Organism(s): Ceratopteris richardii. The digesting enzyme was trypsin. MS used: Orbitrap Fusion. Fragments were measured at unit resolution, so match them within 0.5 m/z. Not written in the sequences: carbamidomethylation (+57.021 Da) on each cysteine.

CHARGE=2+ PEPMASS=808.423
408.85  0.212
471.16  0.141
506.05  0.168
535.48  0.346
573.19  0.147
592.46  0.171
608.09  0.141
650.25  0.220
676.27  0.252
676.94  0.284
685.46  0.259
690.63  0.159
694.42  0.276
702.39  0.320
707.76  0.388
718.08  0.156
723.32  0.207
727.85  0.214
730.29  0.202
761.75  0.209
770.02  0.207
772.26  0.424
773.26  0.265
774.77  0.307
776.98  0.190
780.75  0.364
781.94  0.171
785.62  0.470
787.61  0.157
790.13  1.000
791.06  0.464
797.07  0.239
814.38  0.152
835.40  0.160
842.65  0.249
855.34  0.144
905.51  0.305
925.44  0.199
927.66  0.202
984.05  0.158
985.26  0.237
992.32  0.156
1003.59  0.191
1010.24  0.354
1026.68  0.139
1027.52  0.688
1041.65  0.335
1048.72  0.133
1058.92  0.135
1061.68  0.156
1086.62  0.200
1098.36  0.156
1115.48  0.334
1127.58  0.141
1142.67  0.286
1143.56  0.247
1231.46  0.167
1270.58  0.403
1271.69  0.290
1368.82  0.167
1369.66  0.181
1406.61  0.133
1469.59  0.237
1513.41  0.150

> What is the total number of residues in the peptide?
It contains 14 residues.

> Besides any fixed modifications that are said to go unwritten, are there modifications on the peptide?
Negative.

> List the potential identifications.
- VFVQDTIYDAFVAK (confidence 0.99)

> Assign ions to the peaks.
y5: 535.48
y6: 650.25
y12++: 685.46
y9: 1027.52
y10: 1142.67
y10 isotope: 1143.56
y11: 1270.58
y11 isotope: 1271.69
y12: 1369.66
b13: 1469.59

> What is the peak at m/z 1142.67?
It is y10 at m/z 1142.67: the last 10 residues (DTIYDAFVAK), charge 1+.

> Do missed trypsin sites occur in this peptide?
No, none.